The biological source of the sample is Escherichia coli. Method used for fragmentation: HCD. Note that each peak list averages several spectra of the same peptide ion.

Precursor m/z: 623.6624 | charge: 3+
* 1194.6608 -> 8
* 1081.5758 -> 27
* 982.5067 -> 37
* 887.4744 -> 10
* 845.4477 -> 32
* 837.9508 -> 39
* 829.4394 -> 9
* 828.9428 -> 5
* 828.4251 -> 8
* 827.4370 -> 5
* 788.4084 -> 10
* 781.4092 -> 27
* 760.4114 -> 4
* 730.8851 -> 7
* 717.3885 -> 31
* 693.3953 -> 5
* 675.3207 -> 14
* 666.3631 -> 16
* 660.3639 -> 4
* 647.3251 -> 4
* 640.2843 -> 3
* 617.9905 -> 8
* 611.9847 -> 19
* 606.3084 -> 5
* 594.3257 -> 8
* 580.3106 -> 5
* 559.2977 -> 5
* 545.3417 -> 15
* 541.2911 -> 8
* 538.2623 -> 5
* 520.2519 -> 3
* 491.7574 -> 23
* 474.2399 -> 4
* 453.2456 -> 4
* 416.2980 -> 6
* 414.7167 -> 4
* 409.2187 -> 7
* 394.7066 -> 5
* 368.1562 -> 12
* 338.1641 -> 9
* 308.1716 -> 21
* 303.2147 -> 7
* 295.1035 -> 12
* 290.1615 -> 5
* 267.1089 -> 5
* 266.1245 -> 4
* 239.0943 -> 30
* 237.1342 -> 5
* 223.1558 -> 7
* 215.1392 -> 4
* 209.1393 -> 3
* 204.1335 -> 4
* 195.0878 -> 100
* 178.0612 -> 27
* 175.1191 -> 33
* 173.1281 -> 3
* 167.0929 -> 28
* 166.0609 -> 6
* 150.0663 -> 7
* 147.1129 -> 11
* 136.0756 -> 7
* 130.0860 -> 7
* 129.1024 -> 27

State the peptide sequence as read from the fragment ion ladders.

The neutral mass is 1867.965 Da for the 3+ precursor at m/z 623.6624.

The y ladder begins at 19.018 (water plus a proton) and is read from the C-terminus:
y1 175.1191: +156.1013 = R
y2 303.2147: +128.0956 = K
y3 416.2980: +113.0833 = L/I
y4 545.3417: +129.0437 = E
y5 660.3639: +115.0222 = D
y6 717.3885: +57.0246 = G
y7 845.4477: +128.0592 = Q
y8 982.5067: +137.0590 = H
y9 1081.5758: +99.0691 = V
y10 1194.6608: +113.0850 = L/I
MH+ minus the last y ion: 674.31 = an unassigned stretch

b ladder as read from the N-terminus, with a proton (1.007) as the base:
b2 195.0878: +194.0805 = a gap that may be G + H (this step gives no order)
b3 308.1716: +113.0838 = L/I
b4 409.2187: +101.0471 = T
b5 538.2623: +129.0436 = E
b6 675.3207: +137.0584 = H
b7 788.4084: +113.0877 = L/I
b8 887.4744: +99.0660 = V

The steps fix <gap 194.0805>LTEHLVHQGDELKR, where a mass stands for residues that they leave open. L = Leu or Ile.

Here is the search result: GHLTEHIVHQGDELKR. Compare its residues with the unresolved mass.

194.0805: GH, 194.080 by calculation
The whole peptide comes to 1867.965 Da, against 1867.965 measured.

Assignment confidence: 99%
Peak identities: 167.09 (a2), 175.12 (y1), 195.09 (b2), 209.14 (internal VH-CO), 215.14 (internal LT), 237.13 (internal VH), 266.12 (internal HQ), 267.11 (internal EH), 290.16 (b3-H2O), 303.21 (y2), 308.17 (b3), 338.16 (b6++), 368.16 (internal TEH), 394.71 (b7++), 409.22 (b4), 414.72 (y7-NH3++), 416.30 (y3), 491.76 (y8++), 520.25 (b5-H2O), 538.26 (b5), 541.29 (y9++), 545.34 (y4), 617.99 (precursor-NH3+++), 647.33 (a6), 660.36 (y5), 666.36 (y11++), 675.32 (b6), 717.39 (y6), 730.89 (y12++), 760.41 (a7), 781.41 (y13++), 788.41 (b7), 827.44 (y7-H2O), 828.43 (y7-NH3), 828.94 (y14-H2O++), 829.44 (y14-NH3++), 837.95 (y14++), 845.45 (y7), 887.47 (b8), 982.51 (y8), 1081.58 (y9), 1194.66 (y10)